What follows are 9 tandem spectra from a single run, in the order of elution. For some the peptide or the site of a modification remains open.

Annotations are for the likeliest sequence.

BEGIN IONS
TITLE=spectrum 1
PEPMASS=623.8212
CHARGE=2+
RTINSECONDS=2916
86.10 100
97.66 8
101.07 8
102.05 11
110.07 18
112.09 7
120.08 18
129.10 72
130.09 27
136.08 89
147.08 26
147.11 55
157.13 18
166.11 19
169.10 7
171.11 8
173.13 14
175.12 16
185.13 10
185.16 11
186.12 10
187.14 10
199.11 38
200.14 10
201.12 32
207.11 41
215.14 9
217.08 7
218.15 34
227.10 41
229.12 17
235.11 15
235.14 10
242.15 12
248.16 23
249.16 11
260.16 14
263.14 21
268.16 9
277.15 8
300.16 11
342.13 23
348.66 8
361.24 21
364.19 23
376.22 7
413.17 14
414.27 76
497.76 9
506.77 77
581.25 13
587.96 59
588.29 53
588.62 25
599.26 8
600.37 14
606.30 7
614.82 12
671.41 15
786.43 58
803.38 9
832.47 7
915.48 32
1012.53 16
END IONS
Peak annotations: y1 +K 147.11, y2 +A 218.15, y4 +PV 414.27, y6 +SV 600.37, y7 +A 671.41, y8 +D 786.43, y9 +Q(+0.98) 915.48, y10 +P 1012.53, y10 2+ 506.77, b2 +YA 235.11, y1-H2O 129.10, y1-NH3 130.09, y2-H2O 200.14, y2-NH3 201.12, y10-H2O 2+ 497.76, a2 207.11, precursor-H2O 2+ 614.82, int. PVA 268.16, int. PQ(+0.98)D 342.13, int. APQ(+0.98)D 413.17, imm Y 136.08
Peptide: YAPQ(+0.98)DASVPVAK (very high, 99%)
Mods: deamidation on Q4

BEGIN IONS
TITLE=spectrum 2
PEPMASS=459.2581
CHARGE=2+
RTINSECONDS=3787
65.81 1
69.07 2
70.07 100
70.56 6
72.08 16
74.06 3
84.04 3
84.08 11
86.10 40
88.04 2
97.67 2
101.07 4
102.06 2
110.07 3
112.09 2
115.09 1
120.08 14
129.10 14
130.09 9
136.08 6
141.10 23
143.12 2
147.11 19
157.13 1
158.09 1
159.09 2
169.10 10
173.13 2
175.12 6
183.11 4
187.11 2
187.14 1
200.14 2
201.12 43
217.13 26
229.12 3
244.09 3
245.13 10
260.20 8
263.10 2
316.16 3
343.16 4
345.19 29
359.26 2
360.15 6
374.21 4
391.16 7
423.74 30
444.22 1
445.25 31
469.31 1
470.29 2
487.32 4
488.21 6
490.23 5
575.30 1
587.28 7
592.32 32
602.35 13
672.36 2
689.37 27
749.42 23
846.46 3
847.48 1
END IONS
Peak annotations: y1 +K 147.11, y2 +I 260.20, y3 +V 359.26, y4 +Q 487.32, y5 +N(+0.98) 602.35, y6 +F 749.42, y7 +P 846.46, y7 2+ 423.74, b2 +AP 169.10, b3 +F 316.16, y1-H2O 129.10, y1-NH3 130.09, y4-H2O 469.31, y4-NH3 470.29, a2 141.10, int. PF-CO 217.13, int. N(+0.98)Q 244.09, int. PF 245.13, int. FN(+0.98) 263.10, int. N(+0.98)QV 343.16, int. PFN(+0.98) 360.15, int. FN(+0.98)Q 391.16, int. PFN(+0.98)Q 488.21, int. FN(+0.98)QV 490.23, int. PFN(+0.98)QV 587.28, imm P 70.07, imm V 72.08, imm Q-NH3 84.04, imm K-NH3 84.08, imm L/I 86.10, imm Q 101.07, imm F 120.08
Peptide: APFN(+0.98)QVIK (very high, 99%)
Mods: deamidation on N4

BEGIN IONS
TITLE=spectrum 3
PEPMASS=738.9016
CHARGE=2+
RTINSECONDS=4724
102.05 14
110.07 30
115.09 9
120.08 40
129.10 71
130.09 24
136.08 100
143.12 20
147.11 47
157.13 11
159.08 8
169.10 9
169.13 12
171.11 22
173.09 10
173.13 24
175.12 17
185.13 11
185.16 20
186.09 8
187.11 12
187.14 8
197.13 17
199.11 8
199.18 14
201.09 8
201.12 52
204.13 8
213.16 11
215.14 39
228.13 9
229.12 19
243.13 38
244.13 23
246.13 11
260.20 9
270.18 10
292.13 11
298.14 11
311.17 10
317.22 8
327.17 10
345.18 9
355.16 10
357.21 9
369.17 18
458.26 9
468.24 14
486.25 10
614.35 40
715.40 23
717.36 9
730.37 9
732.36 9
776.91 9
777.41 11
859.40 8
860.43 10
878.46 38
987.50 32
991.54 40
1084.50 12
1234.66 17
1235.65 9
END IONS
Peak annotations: y1 +K 147.11, y3 +AV 317.22, y6 +PAE 614.35, y7 +T 715.40, y8 +Y 878.46, y9 +L 991.54, y12 +SGV 1234.66, b2 +IQ(+0.98) 243.13, b5 +SGV 486.25, y1-H2O 129.10, y1-NH3 130.09, b4-H2O 369.17, b5-H2O 468.24, a2 215.14, a5 458.26, int. SGV 244.13, int. GVL 270.18, int. PAE 298.14, int. SGVL 357.21, imm E 102.05, imm Y 136.08
Peptide: IQ(+0.98)SGVLYTPAEAVK (very high, 99%)
Mods: deamidation on Q2

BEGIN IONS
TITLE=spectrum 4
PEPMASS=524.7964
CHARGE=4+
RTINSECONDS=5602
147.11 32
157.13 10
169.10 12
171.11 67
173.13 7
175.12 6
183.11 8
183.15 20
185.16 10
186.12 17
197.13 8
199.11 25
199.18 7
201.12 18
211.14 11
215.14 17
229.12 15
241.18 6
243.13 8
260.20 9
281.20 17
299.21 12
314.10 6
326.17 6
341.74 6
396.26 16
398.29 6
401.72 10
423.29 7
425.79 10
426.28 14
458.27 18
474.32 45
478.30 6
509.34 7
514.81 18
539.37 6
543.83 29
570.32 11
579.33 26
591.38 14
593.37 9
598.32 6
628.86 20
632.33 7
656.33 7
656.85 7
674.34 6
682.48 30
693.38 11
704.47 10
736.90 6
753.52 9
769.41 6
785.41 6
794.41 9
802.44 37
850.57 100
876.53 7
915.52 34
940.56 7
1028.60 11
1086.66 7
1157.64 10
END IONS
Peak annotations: y1 +K 147.11, y5 632.33, y7 +GI 802.44, y7 2+ 401.72, y8 +L 915.52, y8 2+ 458.27, y9 +I 1028.60, y9 2+ 514.81, y10 +E 1157.64, y10 2+ 579.33, y11 2+ +V 628.86, y12 2+ +E 693.38, y13 2+ +S 736.90, y14 2+ +N(+0.98) 794.41, b2 +GK 186.12, b3 +L 299.21, b4 +P 396.26, b5 +I 509.34, y7-NH3 785.41, y10-H2O 2+ 570.32, b2-NH3 169.10, b3-H2O 281.20, int. PIN(+0.98) 326.17
Peptide: GKLPIN(+0.98)SEVEILGIREAQ(+0.98)K (low, 50%) / GKLPLN(+0.98)SEVEILGIREAQ(+0.98)K (low, 50%)

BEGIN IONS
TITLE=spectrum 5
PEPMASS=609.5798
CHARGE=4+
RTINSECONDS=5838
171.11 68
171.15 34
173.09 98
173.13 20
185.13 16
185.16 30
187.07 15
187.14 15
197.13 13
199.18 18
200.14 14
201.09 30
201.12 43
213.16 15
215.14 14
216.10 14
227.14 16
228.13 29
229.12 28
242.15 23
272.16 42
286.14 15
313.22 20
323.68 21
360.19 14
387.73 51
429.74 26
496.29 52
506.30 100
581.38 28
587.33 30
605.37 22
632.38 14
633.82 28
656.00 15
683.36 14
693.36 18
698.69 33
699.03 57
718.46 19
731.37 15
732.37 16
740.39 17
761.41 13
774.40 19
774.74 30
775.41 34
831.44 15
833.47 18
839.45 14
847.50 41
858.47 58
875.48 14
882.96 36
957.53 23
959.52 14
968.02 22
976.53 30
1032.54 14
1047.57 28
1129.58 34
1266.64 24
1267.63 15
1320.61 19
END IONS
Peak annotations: y5 632.38, y6 +E 761.41, y7 +P 858.47, y7 2+ 429.74, y8 +V 957.53, y10 +GD 1129.58, y11 +H 1266.64, y11 2+ 633.82, y12 2+ +V 683.36, y14 2+ +AI 775.41, y15 2+ +Q 839.45, y16 2+ +S 882.96, y18 2+ +GL 968.02, y19 2+ +E 1032.54, b2 +TA 173.09, b3 +V 272.16, y18-NH3 2+ 959.52, int. VEG 286.14
Peptide: TAVVEGLSQAIVHGDVPETLRDK at M+1 (very high, 99%)
Mods: none

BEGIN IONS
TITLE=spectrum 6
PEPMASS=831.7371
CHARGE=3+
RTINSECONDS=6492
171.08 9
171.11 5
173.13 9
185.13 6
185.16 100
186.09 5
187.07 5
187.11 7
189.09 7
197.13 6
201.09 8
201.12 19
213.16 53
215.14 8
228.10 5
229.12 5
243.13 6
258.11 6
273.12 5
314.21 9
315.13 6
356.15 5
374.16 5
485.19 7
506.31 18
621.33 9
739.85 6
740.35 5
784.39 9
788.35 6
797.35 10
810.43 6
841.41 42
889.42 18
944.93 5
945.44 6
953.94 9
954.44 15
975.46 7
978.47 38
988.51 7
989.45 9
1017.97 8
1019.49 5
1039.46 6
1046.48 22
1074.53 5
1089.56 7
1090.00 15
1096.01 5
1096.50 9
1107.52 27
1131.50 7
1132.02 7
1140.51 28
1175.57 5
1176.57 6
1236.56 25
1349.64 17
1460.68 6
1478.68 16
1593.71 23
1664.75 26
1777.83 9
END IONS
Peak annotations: y4 506.31, y5 +D 621.33, y6 +Y 784.39, y7 +G 841.41, y8 +H 978.47, y9 +E 1107.52, y10 +E 1236.56, y11 +L 1349.64, y12 +E 1478.68, y13 +D 1593.71, y13 2+ 797.35, y14 +A 1664.75, y15 +L 1777.83, y15 2+ 889.42, y16 2+ +E 953.94, y17 2+ +A 989.45, y18 2+ +G 1017.97, y19 2+ +G 1046.48, y20 2+ +S 1090.00, y21 2+ +T 1140.51, b2 +IV 213.16, b3 +T 314.21, y2-H2O 185.13, y12-H2O 1460.68, y13-H2O 2+ 788.35, y16-H2O 2+ 944.93, y21-H2O 2+ 1131.50, b9-H2O 810.43, a2 185.16, int. TS-H2O 171.08, int. VT-CO 173.13, int. GGA 186.09, int. AD 187.07, int. TS 189.09, int. AE 201.09, int. VT 201.12, int. EL-CO 215.14, int. EL 243.13, int. GAE 258.11, int. SGGA 273.12, int. GGAE 315.13, y16-H2O 2+ M+1 945.44, y16 2+ M+1 954.44
Peptide: IVTSGGAELADELEEHGYDRFLA at M+1 (very high, 99%)
Mods: none

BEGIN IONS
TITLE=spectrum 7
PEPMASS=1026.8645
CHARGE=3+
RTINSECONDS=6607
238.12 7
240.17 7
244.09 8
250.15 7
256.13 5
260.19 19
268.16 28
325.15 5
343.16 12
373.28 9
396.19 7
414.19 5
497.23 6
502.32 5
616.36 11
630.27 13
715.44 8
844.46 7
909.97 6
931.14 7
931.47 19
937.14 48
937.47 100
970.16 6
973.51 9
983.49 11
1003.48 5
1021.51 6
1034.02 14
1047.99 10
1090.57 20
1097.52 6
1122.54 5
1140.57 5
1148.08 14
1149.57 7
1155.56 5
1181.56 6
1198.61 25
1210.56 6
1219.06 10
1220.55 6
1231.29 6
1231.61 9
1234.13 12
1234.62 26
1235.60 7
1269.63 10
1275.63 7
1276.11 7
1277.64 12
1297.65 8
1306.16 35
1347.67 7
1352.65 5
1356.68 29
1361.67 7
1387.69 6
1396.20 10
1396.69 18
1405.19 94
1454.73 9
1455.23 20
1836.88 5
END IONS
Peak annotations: y2 +LK 260.19, y3 +I 373.28, y4 +E 502.32, y5 +N 616.36, y6 +V 715.44, y7 +E 844.46, y8 +E 973.51, y16 2+ 909.97, y17 2+ +F 983.49, y18 2+ +T 1034.02, y19 2+ +L 1090.57, y20 2+ +D 1148.08, y21 2+ +T 1198.61, y22 2+ +A 1234.13, y23 2+ +S 1277.64, y24 2+ +G 1306.16, y25 2+ +T 1356.68, y26 2+ +P 1405.19, y27 2+ +V 1454.73, y27 3+ 970.16, b3 +APV 268.16, b23 2+ 1181.56, b26 2+ +VNE 1352.65, y24-NH3 2+ 1297.65, y25-H2O 2+ 1347.67, y26-H2O 2+ 1396.20, y26-NH3 2+ 1396.69, b3-H2O 250.15, a3 240.17, int. PTG-H2O 238.12, int. NE 244.09, int. PTG 256.13, int. EVN-H2O 325.15, int. EVN 343.16, int. PTGSA 414.19, y27 2+ M+1 1455.23
Peptide: APVPTGSATDLTFTASRETTVEEVNEILK at M+2 (very high, 99%)
Mods: none

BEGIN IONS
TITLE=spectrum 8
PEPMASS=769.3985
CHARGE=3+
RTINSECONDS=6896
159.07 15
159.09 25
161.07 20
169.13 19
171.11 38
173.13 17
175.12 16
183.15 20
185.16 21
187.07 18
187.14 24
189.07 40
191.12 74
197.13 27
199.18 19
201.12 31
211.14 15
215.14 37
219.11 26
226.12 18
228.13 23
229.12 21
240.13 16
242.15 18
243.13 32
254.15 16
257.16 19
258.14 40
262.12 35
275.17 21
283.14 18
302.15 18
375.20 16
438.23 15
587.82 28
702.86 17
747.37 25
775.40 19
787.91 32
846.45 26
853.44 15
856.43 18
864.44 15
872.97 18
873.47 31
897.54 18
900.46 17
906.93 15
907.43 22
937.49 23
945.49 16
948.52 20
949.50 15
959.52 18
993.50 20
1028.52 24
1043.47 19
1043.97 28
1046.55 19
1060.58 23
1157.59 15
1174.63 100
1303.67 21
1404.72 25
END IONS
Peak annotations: y2 +QK 275.17, y9 1174.63, y9 2+ 587.82, y10 +E 1303.67, y11 +T 1404.72, y11 2+ 702.86, y13 2+ +GL 787.91, y15 2+ +GL 872.97, y16 2+ +E 937.49, b2 +GM 189.07, b3 +L 302.15, y2-H2O 257.16, y2-NH3 258.14, y9-NH3 1157.59, y17-NH3 2+ 993.50, a2 161.07, int. GLG 228.13, imm W 159.09, y15 2+ M+1 873.47
Peptide: GMLQ(+0.98)EGLGLTEPEAFRWIQK at M+2 (low, 45%) / GMLQEGLGLTEPEAFRWIQK at M+3 (low, 45%)

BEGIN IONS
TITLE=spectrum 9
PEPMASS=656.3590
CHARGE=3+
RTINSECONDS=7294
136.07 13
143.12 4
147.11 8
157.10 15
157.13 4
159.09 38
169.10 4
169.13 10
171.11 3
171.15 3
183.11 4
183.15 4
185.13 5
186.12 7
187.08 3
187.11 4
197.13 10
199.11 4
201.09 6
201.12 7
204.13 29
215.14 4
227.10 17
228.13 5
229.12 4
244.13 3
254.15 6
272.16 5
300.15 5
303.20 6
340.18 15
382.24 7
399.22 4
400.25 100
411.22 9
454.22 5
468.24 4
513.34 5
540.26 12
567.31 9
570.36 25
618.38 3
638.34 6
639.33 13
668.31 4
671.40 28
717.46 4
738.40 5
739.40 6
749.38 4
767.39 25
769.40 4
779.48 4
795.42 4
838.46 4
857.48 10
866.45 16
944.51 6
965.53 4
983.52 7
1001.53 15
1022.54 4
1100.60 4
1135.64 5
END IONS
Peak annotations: y1 +K 147.11, y2 +G 204.13, y3 +V 303.20, y4 +P 400.25, y5 +I 513.34, y6 +G 570.36, y7 +T 671.40, y8 +W 857.48, y9 +S 944.51, y10 +G 1001.53, y11 +V 1100.60, b2 +VG 157.10, b3 +A 228.13, b5 +PE 454.22, b6 +I 567.31, b7 +A 638.34, b8 +E 767.39, b9 +V 866.45, b10 +V 965.53, b11 +G 1022.54, y2-H2O 186.12, y2-NH3 187.11, y4-H2O 382.24, y10-H2O 983.52, b8-H2O 749.38, a8 739.40, a9 838.46, int. GI-CO 143.12, int. IA-CO 157.13, int. AP 169.10, int. PV-CO 169.13, int. GI 171.11, int. IA 185.13, int. PV 197.13, int. PE-CO 199.11, int. AE 201.09, int. EV-CO 201.12, int. PE 227.10, int. EV 229.12, int. VGS 244.13, int. PVG 254.15, int. TGI 272.16, int. AEV 300.15, int. PEI 340.18, int. AEVV 399.22, int. APEI 411.22, int. PEIAE 540.26, int. PEIAEV 639.33, imm W 159.09
Peptide: VGAPEIAEVVGSWTGIPVGK at M+1 (very high, 99%)
Mods: none

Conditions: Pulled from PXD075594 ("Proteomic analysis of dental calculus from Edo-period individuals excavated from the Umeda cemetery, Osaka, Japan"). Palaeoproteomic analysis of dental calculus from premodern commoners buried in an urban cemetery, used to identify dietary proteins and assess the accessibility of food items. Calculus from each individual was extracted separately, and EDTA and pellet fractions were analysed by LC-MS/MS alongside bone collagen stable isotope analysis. Recorded for this sample: organism: Homo sapiens; material: dental calculus (archaeological). Cleavage enzyme: trypsin. Tandem mass spectra were obtained on Q Exactive Plus by means of HCD fragmentation.